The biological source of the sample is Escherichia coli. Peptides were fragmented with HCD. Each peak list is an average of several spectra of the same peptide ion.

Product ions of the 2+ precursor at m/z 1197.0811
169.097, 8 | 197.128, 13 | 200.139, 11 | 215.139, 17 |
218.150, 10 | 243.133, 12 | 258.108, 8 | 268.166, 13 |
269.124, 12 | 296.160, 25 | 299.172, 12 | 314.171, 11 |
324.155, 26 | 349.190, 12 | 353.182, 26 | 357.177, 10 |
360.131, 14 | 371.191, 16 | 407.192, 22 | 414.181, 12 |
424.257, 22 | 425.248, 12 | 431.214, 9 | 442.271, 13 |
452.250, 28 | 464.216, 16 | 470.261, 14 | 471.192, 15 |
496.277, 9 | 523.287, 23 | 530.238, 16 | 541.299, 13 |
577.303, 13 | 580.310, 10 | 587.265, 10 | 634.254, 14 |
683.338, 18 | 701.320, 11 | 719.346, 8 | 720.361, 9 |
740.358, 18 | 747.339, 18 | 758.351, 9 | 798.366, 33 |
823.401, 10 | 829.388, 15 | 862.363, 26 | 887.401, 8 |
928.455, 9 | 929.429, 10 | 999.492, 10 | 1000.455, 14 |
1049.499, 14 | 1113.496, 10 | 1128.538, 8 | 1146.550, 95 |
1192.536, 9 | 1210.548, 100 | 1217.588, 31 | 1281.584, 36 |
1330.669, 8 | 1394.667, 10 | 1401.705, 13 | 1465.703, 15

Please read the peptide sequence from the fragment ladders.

Given a precursor m/z of 1197.0811 and a charge of 2+, the neutral mass equals 2392.148 Da.

The y-ion series, read from the C-terminus, with a start of 19.018 (water plus a proton):
y2 218.150: +199.132 = a gap that may be A + K (this step gives no order)
y3 349.190: +131.040 = M
y4 464.216: +115.026 = D
y5 577.303: +113.087 = L/I
y6 740.358: +163.055 = Y
y7 887.401: +147.043 = M(+15.99)
y9 1113.496: +226.095 = a gap that may be E + P (this step gives no order)
y10 1210.548: +97.052 = P
y11 1281.584: +71.036 = A
y12 1394.667: +113.083 = L/I
y13 1465.703: +71.036 = A
From the last y ion up to MH+: 927.45 = a gap, left open

b series, read from the N-terminus, starting from a proton (1.007):
b2 243.133: +242.126 = a gap that may be E + L/I, or K + N (this step gives no order)
b3 314.171: +71.038 = A
b4 371.191: +57.020 = G
b5 470.261: +99.070 = V
b6 541.299: +71.038 = A
b8 758.351: +217.052 = a gap that may be C + N (this step gives no order)
b9 829.388: +71.037 = A
b10 928.455: +99.067 = V
b11 999.492: +71.037 = A

Combined: [242.126]AGVA[217.052]AVALAP[226.095]M(ox)YLDM[199.132]. These steps give only the mass of each gap. Each L may be isoleucine.

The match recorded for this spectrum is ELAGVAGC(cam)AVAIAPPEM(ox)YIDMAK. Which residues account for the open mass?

242.126 Da is EL, whose residues add up to 242.127.
217.052 Da is GC(cam), whose residues add up to 217.052.
226.095 Da is PE, whose residues add up to 226.095.
199.132 Da is AK, whose residues add up to 199.132.
Total: 2392.148 Da calculated, 2392.148 Da from the precursor.

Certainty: secure, 99%
Peak assignments: 169.097 (int(AP)), 200.139 (y2-H2O), 215.139 (a2), 218.150 (y2), 243.133 (b2), 296.160 (b3-H2O), 299.172 (int(AGVA)), 314.171 (b3), 324.155 (int(PPE)), 349.190 (y3), 353.182 (b4-H2O), 360.131 (int(AGC(cam)A)), 371.191 (b4), 442.271 (a5), 452.250 (b5-H2O), 464.216 (y4), 470.261 (b5), 471.192 (int(PPEM(ox))), 523.287 (b6-H2O), 541.299 (b6), 577.303 (y5), 580.310 (b7-H2O), 634.254 (int(PPEM(ox)Y)), 740.358 (y6), 747.339 (int(PPEM(ox)YI)), 758.351 (b8), 823.401 (y7-CH4SO), 829.388 (b9), 887.401 (y7), 928.455 (b10), 999.492 (b11), 1049.499 (y9-CH4SO), 1113.496 (y9), 1146.550 (y10-CH4SO), 1192.536 (y10-H2O), 1210.548 (y10), 1217.588 (y11-CH4SO), 1281.584 (y11), 1330.669 (y12-CH4SO), 1394.667 (y12), 1401.705 (y13-CH4SO), 1465.703 (y13)